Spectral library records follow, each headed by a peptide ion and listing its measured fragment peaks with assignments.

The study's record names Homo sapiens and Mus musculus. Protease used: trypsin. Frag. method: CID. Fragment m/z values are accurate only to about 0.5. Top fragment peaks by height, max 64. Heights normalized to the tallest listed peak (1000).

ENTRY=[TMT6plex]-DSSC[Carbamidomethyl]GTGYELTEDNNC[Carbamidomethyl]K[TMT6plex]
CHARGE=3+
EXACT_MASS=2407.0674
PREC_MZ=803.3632
• 376.2,536 "y1"
• 522.8,145
• 529.1,166 "b8^2"
• 531.9,229
• 536.2,617 "y2"
• 537.1,189 "y2 M+1"
• 555.4,172 "y7^2"
• 574.1,169
• 585.3,317
• 589.3,286
• 594.1,288 "b9^2"
• 603.3,260
• 611.8,213 "y8^2"
• 641.9,267
• 650.4,586 "y3 or b10^2"
• 672.8,167
• 691.7,400 "b11-18^2"
• 692.4,201
• 700.9,451 "b11^2"
• 701.9,183
• 710.5,175
• 748.7,158
• 750.4,690
• 756.4,598 "b12-18^2"
• 761.6,275
• 766.0,167
• 767.8,214
• 771.6,261
• 772.7,155
• 781.7,283
• 785.6,378
• 786.4,187 "y11^2"
• 788.2,383
• 790.0,270
• 791.9,1000
• 792.7,250
• 793.8,324
• 794.7,181
• 797.7,297
• 837.2,149 "b6 or y12^2"
• 866.4,284
• 867.4,200
• 879.1,223
• 879.9,272 "b14^2"
• 880.6,147
• 885.2,369
• 885.8,222
• 922.0,168
• 926.9,184
• 928.2,328
• 929.4,151
• 937.5,585
• 947.4,711
• 985.6,419
• 992.3,150
• 1008.3,301 "y6"
• 1009.2,505
• 1017.5,536
• 1058.2,236
• 1109.2,163
• 1110.2,211
• 1186.4,154 "b9"
• 1187.2,299
• 1299.4,252 "b10"
//
Confidence: very high, 99%

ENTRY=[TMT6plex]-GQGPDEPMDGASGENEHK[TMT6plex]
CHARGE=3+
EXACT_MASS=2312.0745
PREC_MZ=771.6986
• 313.0,87
• 344.2,107
• 376.2,369 "y1"
• 377.2,57 "y1 M+1"
• 378.9,94 "y4^2"
• 401.1,70
• 415.1,83 "b2"
• 446.9,56
• 472.1,219 "b3"
• 506.0,64
• 506.7,82
• 512.3,76
• 513.2,515 "y2"
• 514.4,74 "y2 M+1"
• 515.4,197 "y7^2"
• 550.9,75 "y8^2"
• 552.6,83
• 561.4,72
• 570.2,170
• 571.1,136
• 579.3,1000 "y9^2"
• 636.7,108 "y10^2"
• 642.0,107 "y3"
• 642.7,101 "b11^2"
• 675.2,88
• 683.3,59
• 684.3,583 "b5"
• 685.3,120 "b5 M+1"
• 722.4,70
• 723.2,79
• 739.6,142
• 741.9,79 "y12-18^2"
• 750.8,556 "y12^2"
• 753.5,112
• 756.5,396 "y4"
• 757.5,60 "y4 M+1"
• 760.2,475
• 762.9,114
• 765.5,177 "prec-18^3"
• 766.3,150
• 797.5,62
• 806.3,355 "y13-18^2"
• 807.2,161
• 813.3,823 "b6"
• 814.2,247 "b6 M+1"
• 815.3,272 "y13^2"
• 885.6,78
• 942.5,215 "y6"
• 955.2,79
• 969.5,273 "b17^2"
• 974.8,61
• 978.2,61
• 1004.9,55 "y17-18^2"
• 1029.3,291 "y7"
• 1030.2,98 "y7 M+1"
• 1041.4,146 "b8"
• 1042.3,58 "b8 M+1"
• 1078.6,222
• 1080.0,162
• 1156.4,646 "b9"
• 1157.4,295
• 1272.4,57 "y10"
• 1284.3,165 "b11"
• 1557.3,185 "b14"
//
Confidence: very high, 99%